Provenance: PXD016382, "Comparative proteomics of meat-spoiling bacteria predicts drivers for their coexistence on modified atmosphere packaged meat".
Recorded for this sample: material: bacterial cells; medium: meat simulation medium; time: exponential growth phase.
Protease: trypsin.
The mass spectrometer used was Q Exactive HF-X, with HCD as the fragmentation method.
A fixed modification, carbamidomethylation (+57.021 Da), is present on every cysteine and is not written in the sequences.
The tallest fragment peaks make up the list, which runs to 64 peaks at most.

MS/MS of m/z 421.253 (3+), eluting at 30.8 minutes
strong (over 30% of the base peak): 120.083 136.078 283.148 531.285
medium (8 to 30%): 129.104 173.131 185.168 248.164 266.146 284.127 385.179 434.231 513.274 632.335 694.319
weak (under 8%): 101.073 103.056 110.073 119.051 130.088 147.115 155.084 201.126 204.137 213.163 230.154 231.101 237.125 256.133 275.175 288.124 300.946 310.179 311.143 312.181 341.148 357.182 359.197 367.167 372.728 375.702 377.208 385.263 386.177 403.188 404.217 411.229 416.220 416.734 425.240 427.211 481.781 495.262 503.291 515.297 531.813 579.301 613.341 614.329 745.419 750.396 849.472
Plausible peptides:
* TVVIVHHDLTK (confidence 0.90)
Chemical formula: C57H96N16O16
Monoisotopic mass: 1260.7190 Da
Explained intensity: 13%
Bond coverage: 7 of 10
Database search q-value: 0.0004
Residues the ladder does not order: T1-V2, H7-L9
Annotation:
ion	m/z
imm(H)	110.073
y1-H2O+	129.104
y1-NH3+	130.088
y1+	147.115
a2+	173.131
b2+	201.126
y2-H2O+	230.154
y2+	248.164
y6++	375.702
y7++	425.240
y8++	481.781
y5+	613.341
y6+	750.396
y7+	849.472